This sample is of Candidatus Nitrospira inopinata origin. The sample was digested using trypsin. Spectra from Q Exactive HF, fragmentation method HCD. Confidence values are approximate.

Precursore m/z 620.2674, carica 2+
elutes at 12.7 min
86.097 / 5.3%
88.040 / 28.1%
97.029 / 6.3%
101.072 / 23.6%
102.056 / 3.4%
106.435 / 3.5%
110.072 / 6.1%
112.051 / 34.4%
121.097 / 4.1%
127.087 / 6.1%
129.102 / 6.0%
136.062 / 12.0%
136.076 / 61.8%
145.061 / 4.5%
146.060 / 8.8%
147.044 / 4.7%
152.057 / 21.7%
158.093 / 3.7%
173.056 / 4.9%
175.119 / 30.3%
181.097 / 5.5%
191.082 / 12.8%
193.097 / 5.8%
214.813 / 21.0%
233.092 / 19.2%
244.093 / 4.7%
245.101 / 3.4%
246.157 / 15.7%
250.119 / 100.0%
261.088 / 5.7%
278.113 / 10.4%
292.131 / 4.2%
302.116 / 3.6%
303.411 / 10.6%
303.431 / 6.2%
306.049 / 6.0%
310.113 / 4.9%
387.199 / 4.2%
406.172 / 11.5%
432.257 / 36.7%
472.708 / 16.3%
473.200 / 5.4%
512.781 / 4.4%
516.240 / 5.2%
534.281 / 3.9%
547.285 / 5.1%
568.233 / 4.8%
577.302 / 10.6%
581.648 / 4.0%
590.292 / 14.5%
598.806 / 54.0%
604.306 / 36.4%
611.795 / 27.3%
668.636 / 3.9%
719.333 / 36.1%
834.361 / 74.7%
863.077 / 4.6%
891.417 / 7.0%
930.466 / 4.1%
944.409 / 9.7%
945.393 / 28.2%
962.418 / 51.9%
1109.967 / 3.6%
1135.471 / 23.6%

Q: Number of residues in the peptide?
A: A total of 11 residues.

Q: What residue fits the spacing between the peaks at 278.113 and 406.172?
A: The distance between the peaks is 128.059, which fits the residue mass of glutamine (Q), 128.059.

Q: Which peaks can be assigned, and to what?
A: y(1)+ +R 175.119, y(2)+ +A 246.157, y(4)+ +SV 432.257, y(5)+ +D 547.285, y(6)+ +G 604.306, y(7)+ +D 719.333, y(8)+ +D 834.361, y(9)+ +Q 962.418, b(2)+ +NY 278.113, b(3)+ +Q 406.172, y(1)-NH3+ 158.093, y(9)-H2O+ 944.409, y(9)-NH3+ 945.393, y(9)-H2O++ 472.708, y(9)-NH3++ 473.200, b(2)-NH3+ 261.088, a(2)+ 250.119, int(DG-CO) 145.061, int(DG) 173.056, int(QD) 244.093, int(YQ) 292.131, Imm-D 88.040, Imm-Q 101.072, Imm-Y 136.076

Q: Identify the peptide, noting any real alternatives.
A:
* NYQDDGDSVAR (prob. 99%)

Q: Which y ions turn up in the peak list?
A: y1, y2, y4, y5, y6, y7, y8 and y9.

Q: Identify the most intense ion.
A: The m/z 250.119 peak is a(2)+, meaning the first 2 residues (NY), charge 1+, minus CO.

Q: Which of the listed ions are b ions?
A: b2 and b3.

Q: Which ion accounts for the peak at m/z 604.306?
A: m/z 604.306 is identified as y(6)+, representing the last 6 residues (GDSVAR), charge 1+.